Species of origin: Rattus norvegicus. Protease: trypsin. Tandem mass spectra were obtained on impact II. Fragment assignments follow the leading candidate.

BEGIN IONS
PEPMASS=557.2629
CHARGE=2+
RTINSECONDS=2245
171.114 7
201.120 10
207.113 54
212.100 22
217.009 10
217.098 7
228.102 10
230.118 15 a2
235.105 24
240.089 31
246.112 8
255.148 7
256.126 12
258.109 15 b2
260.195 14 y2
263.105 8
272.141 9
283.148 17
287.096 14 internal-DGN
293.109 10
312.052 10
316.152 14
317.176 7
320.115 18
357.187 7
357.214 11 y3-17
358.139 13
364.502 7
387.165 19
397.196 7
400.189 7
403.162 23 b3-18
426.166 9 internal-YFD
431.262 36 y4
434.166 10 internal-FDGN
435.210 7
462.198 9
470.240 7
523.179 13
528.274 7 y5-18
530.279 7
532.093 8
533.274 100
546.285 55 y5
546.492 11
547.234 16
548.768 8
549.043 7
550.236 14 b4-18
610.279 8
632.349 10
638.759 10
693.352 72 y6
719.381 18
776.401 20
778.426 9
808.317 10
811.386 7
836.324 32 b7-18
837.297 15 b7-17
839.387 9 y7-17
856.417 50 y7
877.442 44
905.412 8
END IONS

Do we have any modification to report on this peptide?
No, nothing to report.

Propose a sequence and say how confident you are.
{"QEYFDGNLK": "99%"}

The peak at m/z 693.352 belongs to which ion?
The identity of the m/z 693.352 peak is y6: the last 6 residues (FDGNLK), charge 1+.